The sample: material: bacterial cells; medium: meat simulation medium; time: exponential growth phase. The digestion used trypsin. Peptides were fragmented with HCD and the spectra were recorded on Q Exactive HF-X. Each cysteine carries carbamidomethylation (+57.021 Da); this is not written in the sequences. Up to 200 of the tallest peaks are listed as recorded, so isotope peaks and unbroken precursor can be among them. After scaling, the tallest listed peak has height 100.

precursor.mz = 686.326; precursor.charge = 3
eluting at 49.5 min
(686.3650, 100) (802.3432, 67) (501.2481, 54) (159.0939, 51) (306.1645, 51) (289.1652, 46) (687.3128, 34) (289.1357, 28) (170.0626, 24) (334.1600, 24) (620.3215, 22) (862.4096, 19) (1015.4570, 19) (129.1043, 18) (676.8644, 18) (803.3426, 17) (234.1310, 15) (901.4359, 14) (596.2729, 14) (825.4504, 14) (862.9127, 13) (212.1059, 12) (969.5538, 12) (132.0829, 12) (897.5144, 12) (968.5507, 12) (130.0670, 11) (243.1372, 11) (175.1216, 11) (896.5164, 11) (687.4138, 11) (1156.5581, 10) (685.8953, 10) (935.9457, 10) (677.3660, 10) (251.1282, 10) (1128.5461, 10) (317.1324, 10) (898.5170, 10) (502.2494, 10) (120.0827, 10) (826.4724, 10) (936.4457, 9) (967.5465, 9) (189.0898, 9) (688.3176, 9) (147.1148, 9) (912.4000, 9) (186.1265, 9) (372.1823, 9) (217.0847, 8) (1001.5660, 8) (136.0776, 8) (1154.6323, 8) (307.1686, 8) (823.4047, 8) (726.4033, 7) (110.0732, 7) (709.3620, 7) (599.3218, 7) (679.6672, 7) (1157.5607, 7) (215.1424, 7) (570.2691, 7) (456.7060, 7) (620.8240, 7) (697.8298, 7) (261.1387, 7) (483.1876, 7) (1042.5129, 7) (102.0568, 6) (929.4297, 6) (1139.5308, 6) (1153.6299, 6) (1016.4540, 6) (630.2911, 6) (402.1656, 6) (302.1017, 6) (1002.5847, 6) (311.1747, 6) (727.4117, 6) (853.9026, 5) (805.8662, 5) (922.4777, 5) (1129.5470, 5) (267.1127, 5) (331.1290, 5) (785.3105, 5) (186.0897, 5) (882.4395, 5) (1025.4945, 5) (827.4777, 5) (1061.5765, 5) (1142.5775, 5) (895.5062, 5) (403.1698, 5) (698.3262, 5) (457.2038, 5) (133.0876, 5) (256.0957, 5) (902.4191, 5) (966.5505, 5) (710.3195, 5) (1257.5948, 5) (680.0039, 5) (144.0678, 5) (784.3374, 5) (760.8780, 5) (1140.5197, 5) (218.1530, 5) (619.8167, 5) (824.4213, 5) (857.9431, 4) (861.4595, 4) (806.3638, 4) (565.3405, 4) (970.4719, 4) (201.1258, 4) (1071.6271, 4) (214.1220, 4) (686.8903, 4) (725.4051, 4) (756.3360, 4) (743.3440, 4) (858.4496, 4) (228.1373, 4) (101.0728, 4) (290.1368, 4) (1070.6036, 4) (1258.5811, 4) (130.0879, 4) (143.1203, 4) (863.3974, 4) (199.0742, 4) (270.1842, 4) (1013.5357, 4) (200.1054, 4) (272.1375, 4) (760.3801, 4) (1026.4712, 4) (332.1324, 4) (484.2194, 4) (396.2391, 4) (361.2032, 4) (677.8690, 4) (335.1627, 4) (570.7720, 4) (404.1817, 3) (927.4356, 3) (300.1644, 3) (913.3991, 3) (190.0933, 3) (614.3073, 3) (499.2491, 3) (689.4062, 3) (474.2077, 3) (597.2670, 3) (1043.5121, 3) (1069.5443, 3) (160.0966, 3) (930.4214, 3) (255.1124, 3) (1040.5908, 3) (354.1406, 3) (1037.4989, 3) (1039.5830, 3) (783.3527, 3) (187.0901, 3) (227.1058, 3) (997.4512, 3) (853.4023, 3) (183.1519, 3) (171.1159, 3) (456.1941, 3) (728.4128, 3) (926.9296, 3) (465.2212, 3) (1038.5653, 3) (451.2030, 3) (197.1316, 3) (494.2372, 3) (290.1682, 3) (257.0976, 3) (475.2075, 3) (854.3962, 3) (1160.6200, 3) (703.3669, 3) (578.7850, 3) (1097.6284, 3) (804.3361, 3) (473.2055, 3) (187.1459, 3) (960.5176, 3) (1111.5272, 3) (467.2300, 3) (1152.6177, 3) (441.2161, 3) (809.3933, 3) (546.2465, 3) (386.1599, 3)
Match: WFLSEHEINVN[Deamidated]GEPDNR - 90%
Molecular formula: C90H129N25O31; Calculated monoisotopic mass: 2055.9286 Da; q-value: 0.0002; Residues the ladder does not order: S4-E5, N11-G12, P14-D15
Ions assigned: 102.0568 (imm E), 110.0732 (imm H), 120.0827 (imm F), 159.0939 (imm W), 160.0966 (imm W isotope), 175.1216 (y1), 186.1265 (int NV-CO), 189.0898 (int SE-CO), 199.0742 (int SE-H2O), 201.1258 (int LS), 214.1220 (int NV), 215.1424 (int EI-CO), 217.0847 (int SE), 227.1058 (int EP), 228.1373 (int IN), 243.1372 (int EI), 251.1282 (y4++), 267.1127 (int EH), 272.1375 (y2-NH3), 289.1652 (y2), 290.1682 (y2 isotope), 302.1017 (int N[Deamidated]GE), 306.1645 (a2), 307.1686 (a2 isotope), 334.1600 (b2), 335.1627 (b2 isotope), 465.2212 (b7++), 467.2300 (int LSEH), 483.1876 (int SEHE), 484.2194 (y4-NH3), 501.2481 (y4), 502.2494 (y4 isotope), 570.2691 (b9-NH3++), 570.7720 (b9-NH3++ isotope), 578.7850 (b9++), 630.2911 (y5), 697.8298 (y12++), 698.3262 (y12++ isotope), 784.3374 (y7-H2O), 785.3105 (y7-NH3), 802.3432 (y7), 803.3426 (y7 isotope), 805.8662 (y14++), 806.3638 (y14++ isotope), 853.4023 (y15-H2O++), 853.9026 (y15-NH3++), 862.4096 (y15++), 862.9127 (y15++ isotope), 901.4359 (a7), 929.4297 (b7), 935.9457 (y16++), 936.4457 (y16++ isotope), 997.4512 (y9-H2O), 1015.4570 (y9), 1016.4540 (y9 isotope), 1042.5129 (b8), 1043.5121 (b8 isotope), 1128.5461 (y10), 1129.5470 (y10 isotope), 1139.5308 (b9-NH3), 1156.5581 (b9), 1157.5607 (b9 isotope), 1257.5948 (y11)